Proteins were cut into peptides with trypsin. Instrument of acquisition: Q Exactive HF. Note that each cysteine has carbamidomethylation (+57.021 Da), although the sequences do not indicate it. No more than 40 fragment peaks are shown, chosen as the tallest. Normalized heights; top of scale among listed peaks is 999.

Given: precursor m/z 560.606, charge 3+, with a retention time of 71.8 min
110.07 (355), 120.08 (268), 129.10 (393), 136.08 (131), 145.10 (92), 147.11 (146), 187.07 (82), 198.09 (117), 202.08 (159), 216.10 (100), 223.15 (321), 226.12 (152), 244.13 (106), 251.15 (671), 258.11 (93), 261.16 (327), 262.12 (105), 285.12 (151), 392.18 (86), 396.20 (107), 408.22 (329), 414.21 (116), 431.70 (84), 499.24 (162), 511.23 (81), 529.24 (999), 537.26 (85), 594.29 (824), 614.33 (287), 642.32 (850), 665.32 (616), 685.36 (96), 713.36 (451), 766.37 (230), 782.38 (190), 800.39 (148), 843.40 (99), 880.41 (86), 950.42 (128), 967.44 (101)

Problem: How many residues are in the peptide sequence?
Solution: It contains 15 residues.

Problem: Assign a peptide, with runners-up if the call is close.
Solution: HLYDIASNTAGEFNK (secure)

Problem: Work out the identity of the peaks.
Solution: 110.07 -> imm(H) | 120.08 -> imm(F) | 129.10 -> y1-H2O | 136.08 -> imm(Y) | 147.11 -> y1 | 187.07 -> int(GE) | 198.09 -> int(NT-H2O) | 202.08 -> int(SN) | 216.10 -> int(NT) | 223.15 -> a2 | 244.13 -> y2-NH3 | 251.15 -> b2 | 258.11 -> int(AGE) | 261.16 -> y2 | 262.12 -> int(FN) | 392.18 -> int(LYD) | 396.20 -> b3-H2O | 408.22 -> y3 | 414.21 -> b3 | 431.70 -> y8-H2O++ | 499.24 -> b9-H2O++ | 511.23 -> b4-H2O | 529.24 -> b4 | 537.26 -> y4 | 594.29 -> y5 | 614.33 -> a5 | 642.32 -> b5 | 665.32 -> y6 | 685.36 -> a6 | 713.36 -> b6 | 766.37 -> y7 | 782.38 -> b7-H2O | 800.39 -> b7 | 880.41 -> y8 | 950.42 -> y9-NH3 | 967.44 -> y9